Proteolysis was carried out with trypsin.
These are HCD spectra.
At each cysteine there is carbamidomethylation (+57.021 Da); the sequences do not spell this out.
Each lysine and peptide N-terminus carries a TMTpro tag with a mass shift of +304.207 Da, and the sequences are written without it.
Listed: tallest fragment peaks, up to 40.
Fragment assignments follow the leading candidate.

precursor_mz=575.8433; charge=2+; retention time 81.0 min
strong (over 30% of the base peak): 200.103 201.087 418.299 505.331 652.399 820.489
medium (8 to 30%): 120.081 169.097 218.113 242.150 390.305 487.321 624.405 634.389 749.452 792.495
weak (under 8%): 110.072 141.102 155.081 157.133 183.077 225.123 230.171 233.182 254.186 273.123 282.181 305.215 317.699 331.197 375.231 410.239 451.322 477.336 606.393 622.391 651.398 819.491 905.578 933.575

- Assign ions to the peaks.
  - 120.081: imm. F
- 141.102: int PA-CO
- 169.097: int PA
- 200.103: y2-H2O
- 201.087: y2-NH3
- 218.113: y2
- 242.150: int IQ
- 282.181: int PAI
- 305.215: cleaved tag
- 331.197: y3
- 390.305: a1
- 410.239: int PAIQ
- 418.299: b1
- 477.336: a2
- 487.321: b2-H2O
- 505.331: b2
- 624.405: a3
- 634.389: b3-H2O
- 652.399: b3
- 749.452: b4
- 792.495: a5
- 820.489: b5
- 905.578: a6
- 933.575: b6

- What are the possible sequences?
  ISFPAIQA [secure]

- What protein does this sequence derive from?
  Tryptophan--tRNA ligase, cytoplasmic (WARS1, P23381), residues 278 to 285.